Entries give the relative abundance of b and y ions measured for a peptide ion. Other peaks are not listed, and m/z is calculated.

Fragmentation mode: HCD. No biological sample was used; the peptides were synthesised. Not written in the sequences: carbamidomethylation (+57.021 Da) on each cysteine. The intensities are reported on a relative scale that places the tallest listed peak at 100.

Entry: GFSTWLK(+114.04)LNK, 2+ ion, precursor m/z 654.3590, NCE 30
1161.605	2 "b9"
1103.621	62 "y8"
1047.562	6 "b8"
1016.589	44 "y7"
934.478	9 "b7"
915.541	88 "y6"
729.462	100 "y5"
692.340	3 "b6"
625.848	6 "y9^2"
616.378	80 "y4"
579.256	3 "b5"
552.314	14 "y8^2"
508.798	10 "y7^2"
458.274	19 "y6^2"
393.177	5 "b4"
374.240	35 "y3"
292.129	19 "b3"
261.156	33 "y2"
205.097	57 "b2"
147.113	19 "y1"

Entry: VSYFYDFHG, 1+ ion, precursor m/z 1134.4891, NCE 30
1059.457	15 "b8"
785.325	14 "y6"
775.330	11 "b6"
638.257	17 "y5"
497.239	15 "b4"
475.194	33 "y4"
360.167	47 "y3"
350.171	22 "b3"
213.098	100 "y2"

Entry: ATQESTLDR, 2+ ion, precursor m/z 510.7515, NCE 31
949.458	2 "y8"
848.411	62 "y7"
720.352	100 "y6"
591.310	82 "y5"
504.278	24 "y4"
475.233	7 "y8^2"
430.193	5 "b4"
424.709	11 "y7^2"
403.230	21 "y3"
301.151	4 "b3"
296.158	4 "y5^2"
290.146	18 "y2"
175.119	21 "y1"
173.092	26 "b2"

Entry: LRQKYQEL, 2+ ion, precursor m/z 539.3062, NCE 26
946.510	7 "b7"
817.468	36 "b6"
808.420	11 "y6"
689.409	30 "b5"
526.346	26 "b4"
482.764	57 "y7^2"
473.759	100 "b7^2"
409.238	21 "b6^2"
389.203	6 "y3"
345.208	6 "b5^2"
270.192	11 "b2"
261.145	9 "y2"
132.102	7 "y1"

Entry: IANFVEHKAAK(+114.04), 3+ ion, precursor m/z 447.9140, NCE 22
896.495	2 "y7"
797.426	3 "y6"
668.384	3 "y5"
614.825	100 "y10^2"
579.307	66 "y9^2"
541.293	1 "b10^2"
531.325	2 "y4"
522.285	14 "y8^2"
448.751	6 "y7^2"
446.240	1 "b4"
399.217	1 "y6^2"
334.696	2 "y5^2"
332.193	2 "y2"
299.171	3 "b3"
261.156	5 "y1"
185.128	17 "b2"

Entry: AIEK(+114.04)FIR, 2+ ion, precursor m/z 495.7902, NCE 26
919.536	3 "y6"
806.452	100 "y5"
703.377	6 "b5"
677.409	34 "y4"
556.309	5 "b4"
460.272	23 "y6^2"
435.271	19 "y3"
403.730	21 "y5^2"
339.208	4 "y4^2"
314.171	3 "b3"
288.203	10 "y2"
185.128	30 "b2"
175.119	17 "y1"

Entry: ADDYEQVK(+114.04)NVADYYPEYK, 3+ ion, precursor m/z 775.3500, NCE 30
1503.711	3 "y11"
1261.573	11 "y10"
1177.512	5 "b9"
1147.531	8 "y9"
1063.469	5 "b8"
1048.462	50 "y8"
977.425	35 "y7"
930.444	2 "y14^2"
865.923	1 "y13^2"
862.398	20 "y6"
821.331	12 "b7"
801.894	3 "y12^2"
752.359	7 "y11^2"
722.263	10 "b6"
699.335	23 "y5"
638.794	2 "b10^2"
594.204	9 "b5"
589.260	3 "b9^2"
536.271	100 "y4"
532.238	2 "b8^2"
465.162	6 "b4"
439.219	6 "y3"
310.176	26 "y2"
302.098	36 "b3"
187.071	19 "b2"
147.113	5 "y1"

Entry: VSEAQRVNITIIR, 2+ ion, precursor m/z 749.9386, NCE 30
1324.758	47 "b12"
1211.674	27 "b11"
1098.590	19 "b10"
997.543	12 "b9"
884.458	7 "b8"
828.530	34 "y7"
729.462	35 "y6"
671.347	14 "b6"
615.419	4 "y5"
592.367	100 "y10^2"
549.799	18 "b10^2"
502.335	10 "y4"
499.275	5 "b9^2"
442.733	4 "b8^2"
401.287	6 "y3"
387.187	5 "b4"
316.150	5 "b3"
288.203	12 "y2"
187.108	14 "b2"
175.119	96 "y1"

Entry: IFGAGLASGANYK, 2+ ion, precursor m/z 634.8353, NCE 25
1155.579	11 "y12"
1008.511	100 "y11"
951.489	12 "y10"
880.452	48 "y9"
823.431	12 "y8"
710.347	58 "y7"
639.310	31 "y6"
630.361	4 "b7"
578.293	24 "y12^2"
559.324	9 "b6"
552.278	12 "y5"
504.759	4 "y11^2"
495.256	2 "y4"
476.248	1 "y10^2"
446.240	12 "b5"
424.219	5 "y3"
389.218	11 "b4"
318.181	27 "b3"
310.176	3 "y2"
261.160	38 "b2"
147.113	2 "y1"

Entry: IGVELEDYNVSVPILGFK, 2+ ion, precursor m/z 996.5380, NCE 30
1722.895	3 "y15"
1593.852	6 "y14"
1480.768	17 "y13"
1351.726	17 "y12"
1236.699	14 "y11"
1132.552	7 "b10"
1073.635	23 "y10"
1033.484	4 "b9"
959.592	17 "y9"
919.441	3 "b8"
860.524	38 "y8"
773.492	10 "y7"
756.377	8 "b7"
674.424	100 "y6"
641.350	5 "b6"
577.371	2 "y5"
512.308	7 "b5"
464.287	16 "y4"
399.224	29 "b4"
351.203	17 "y3"
294.181	3 "y2"
270.181	9 "b3"
171.113	6 "b2"
147.113	4 "y1"

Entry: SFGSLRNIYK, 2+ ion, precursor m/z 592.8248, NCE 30
1097.610	1 "y9"
1038.537	72 "b9"
950.542	100 "y8"
893.520	15 "y7"
875.473	97 "b8"
806.488	10 "y6"
762.389	33 "b7"
693.404	9 "y5"
648.346	9 "b6"
549.309	31 "y9^2"
537.303	4 "y4"
475.775	39 "y8^2"
447.264	4 "y7^2"
438.240	12 "b8^2"
423.260	3 "y3"
381.698	6 "b7^2"
379.161	3 "b4"
310.176	67 "y2"
292.129	10 "b3"
235.108	37 "b2"
147.113	64 "y1"